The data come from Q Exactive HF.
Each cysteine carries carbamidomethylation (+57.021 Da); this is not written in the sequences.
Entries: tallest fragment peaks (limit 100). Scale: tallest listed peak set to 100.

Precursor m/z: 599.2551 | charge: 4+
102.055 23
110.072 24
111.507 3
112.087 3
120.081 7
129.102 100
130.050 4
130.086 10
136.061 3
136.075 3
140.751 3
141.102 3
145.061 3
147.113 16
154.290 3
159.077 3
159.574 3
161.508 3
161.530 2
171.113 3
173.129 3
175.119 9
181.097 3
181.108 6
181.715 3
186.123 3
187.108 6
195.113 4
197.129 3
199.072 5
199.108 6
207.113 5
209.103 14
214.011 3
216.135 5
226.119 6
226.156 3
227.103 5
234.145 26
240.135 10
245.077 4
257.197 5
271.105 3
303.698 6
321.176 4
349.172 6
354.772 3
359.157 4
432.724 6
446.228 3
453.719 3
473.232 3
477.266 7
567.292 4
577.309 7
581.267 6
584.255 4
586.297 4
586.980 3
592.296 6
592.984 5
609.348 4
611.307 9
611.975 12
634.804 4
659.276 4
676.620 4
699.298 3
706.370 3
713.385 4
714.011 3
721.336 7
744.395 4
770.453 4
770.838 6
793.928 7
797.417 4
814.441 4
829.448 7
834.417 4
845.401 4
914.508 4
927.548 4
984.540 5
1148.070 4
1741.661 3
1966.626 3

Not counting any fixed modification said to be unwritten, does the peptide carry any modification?
Yes, list phosphorylation on S11.

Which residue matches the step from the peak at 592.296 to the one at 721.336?
It works out to 129.040, which fits glutamate (E) (residue mass 129.043).

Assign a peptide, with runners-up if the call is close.
GKKQSFDDNDS[Phospho]EELEDKDSK
How sure: 0.98
Not ruled out: none found

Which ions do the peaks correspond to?
Imm-E (102.055); Imm-F (120.081); y1-H2O (129.102); y1-NH3 (130.086); y1 (147.113); b2 (186.123); y2-H2O (216.135); y2 (234.145); y3 (349.172); b8²⁺ (453.719); y8-H2O²⁺ (473.232); y4 (477.266); y10-H3PO4²⁺ (581.267); y5 (592.296); y6 (721.336); y7 (834.417)

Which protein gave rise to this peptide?
Eukaryotic translation initiation factor 5B (EIF5B, O60841), residues 103 to 122.

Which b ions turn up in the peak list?
b2 and b8.

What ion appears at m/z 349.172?
The peak at m/z 349.172 belongs to y3, i.e. the last 3 residues (DSK), charge 1+.